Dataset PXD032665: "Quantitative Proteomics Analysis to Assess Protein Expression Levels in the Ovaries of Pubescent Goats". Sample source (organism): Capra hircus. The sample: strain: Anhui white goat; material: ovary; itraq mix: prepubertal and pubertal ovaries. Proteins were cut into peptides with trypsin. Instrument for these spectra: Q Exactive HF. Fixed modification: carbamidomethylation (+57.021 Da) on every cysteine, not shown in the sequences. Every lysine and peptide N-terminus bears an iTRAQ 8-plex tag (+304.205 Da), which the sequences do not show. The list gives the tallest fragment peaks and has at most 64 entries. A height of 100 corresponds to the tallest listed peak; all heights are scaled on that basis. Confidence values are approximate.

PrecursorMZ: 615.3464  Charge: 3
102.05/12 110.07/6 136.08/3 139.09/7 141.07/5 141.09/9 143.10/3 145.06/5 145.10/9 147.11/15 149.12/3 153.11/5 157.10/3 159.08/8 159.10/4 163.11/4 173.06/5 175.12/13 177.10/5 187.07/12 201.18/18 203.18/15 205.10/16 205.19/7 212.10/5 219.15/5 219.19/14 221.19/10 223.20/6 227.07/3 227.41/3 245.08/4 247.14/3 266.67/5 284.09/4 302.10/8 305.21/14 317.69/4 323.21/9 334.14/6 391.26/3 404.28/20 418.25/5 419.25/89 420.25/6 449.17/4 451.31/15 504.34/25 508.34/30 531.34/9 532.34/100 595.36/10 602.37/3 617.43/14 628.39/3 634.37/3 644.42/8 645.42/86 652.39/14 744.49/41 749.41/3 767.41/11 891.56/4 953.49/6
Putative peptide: NILVFGEDGSGK (prob. 99%)
Mods: only the fixed ones
Formula: C68[13C]14H134N20[15N]2O25
Calculated mass: 1843.0301 Da
Precursor error: -6.9 ppm
Intensity explained: 68%
Measured neutral mass: 1843.017 Da
Ions assigned:
532.34  b2
419.25  b1
645.42  b3
744.49  b4
508.34  y2
504.34  a2
205.10  int(FG)
451.31  y1
652.39  y4
617.43  a3
102.05  E immonium
187.07  int(GE)
767.41  y5
595.36  y3
302.10  int(GED)
334.14  int(FGE)
953.49  y7
177.10  int(FG-CO)
145.06  int(GS)
219.15  int(VF-CO)
173.06  int(DG)
449.17  int(FGED)
891.56  b5
245.08  int(ED)
284.09  int(GED-H2O)
317.69  y4-H2O^2
247.14  int(VF)
749.41  y5-H2O
634.37  y4-H2O
391.26  a1
628.39  b3-NH3